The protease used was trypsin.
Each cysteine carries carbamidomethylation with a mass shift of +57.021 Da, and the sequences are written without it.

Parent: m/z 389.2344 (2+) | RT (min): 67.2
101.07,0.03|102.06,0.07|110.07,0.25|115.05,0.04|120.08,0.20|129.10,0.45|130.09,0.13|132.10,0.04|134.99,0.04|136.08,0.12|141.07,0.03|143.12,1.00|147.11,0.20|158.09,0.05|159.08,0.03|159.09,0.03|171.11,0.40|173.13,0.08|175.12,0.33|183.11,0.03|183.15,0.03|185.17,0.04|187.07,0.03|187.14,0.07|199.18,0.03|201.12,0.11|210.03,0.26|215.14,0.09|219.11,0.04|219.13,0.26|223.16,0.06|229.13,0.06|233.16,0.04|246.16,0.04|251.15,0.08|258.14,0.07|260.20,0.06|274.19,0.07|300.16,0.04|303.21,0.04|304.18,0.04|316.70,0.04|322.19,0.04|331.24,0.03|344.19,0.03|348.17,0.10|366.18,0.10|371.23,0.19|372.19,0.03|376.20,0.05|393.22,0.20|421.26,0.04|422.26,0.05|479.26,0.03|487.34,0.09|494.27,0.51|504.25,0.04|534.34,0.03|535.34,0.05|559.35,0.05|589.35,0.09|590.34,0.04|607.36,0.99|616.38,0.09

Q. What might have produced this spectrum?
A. AVLTFAR
How sure: 99%

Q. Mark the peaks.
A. 143.12 a2 | 607.36 y5 | 494.27 y4 | 171.11 b2 | 175.12 y1 | 393.22 y3 | 120.08 Imm-F | 215.14 int(LT) | 589.35 y5-H2O | 187.14 int(LT-CO) | 229.13 y2-NH3 | 376.20 y3-NH3 | 158.09 y1-NH3 | 219.11 int(FA) | 246.16 y2